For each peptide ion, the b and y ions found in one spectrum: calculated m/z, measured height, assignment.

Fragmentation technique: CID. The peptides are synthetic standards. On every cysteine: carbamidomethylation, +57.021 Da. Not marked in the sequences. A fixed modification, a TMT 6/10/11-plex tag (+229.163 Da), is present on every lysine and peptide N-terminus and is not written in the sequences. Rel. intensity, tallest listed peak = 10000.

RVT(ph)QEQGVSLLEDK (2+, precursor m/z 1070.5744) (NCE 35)
376.276[7598] [y1]
386.271[1100] [b1]
485.340[400] [b2]
491.303[1400] [y2]
516.811[100] [y7^2]
545.321[200] [y8^2]
554.771[200] [b7^2]
604.305[200] [b8^2]
620.345[1200] [y3]
647.821[500] [b9^2]
666.354[700] [b3]
673.872[300] [y10^2]
733.429[1200] [y4]
794.412[900] [b4]
825.427[1000] [b12^2]
828.408[200] [y12^2]
846.513[1100] [y5]
877.942[200] [y13^2]
882.940[10000] [b13^2]
923.455[1500] [b5]
933.545[3999] [y6]
1032.614[1600] [y7]
1051.514[1899] [b6]
1089.635[2000] [y8]
1108.535[600] [b7]
1207.603[1700] [b8]
1217.694[1801] [y9]
1294.635[100] [b9]
1346.736[1600] [y10]
1407.719[200] [b10]
1474.795[3000] [y11]
1520.803[500] [b11]
1649.846[800] [b12]
1655.809[200] [y12]
1764.873[3101] [b13]

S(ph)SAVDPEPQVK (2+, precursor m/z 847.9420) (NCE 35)
376.276[700] [y1]
397.169[300] [b1]
475.344[200] [y2]
555.238[300] [b3]
654.306[1200] [b4]
700.456[2700] [y4]
769.333[7998] [b5]
829.498[100] [y5]
926.551[10000] [y6]
995.428[900] [b7]
1041.578[1100] [y7]
1140.646[300] [y8]
1211.683[100] [y9]
1298.715[300] [y10]
1319.608[300] [b10]

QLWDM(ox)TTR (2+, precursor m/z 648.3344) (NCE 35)
358.229[1250] [b1]
471.313[1250] [b2]
524.250[6250] [y4]
639.277[2500] [y5]
772.419[10000] [b4]
938.440[1250] [y7]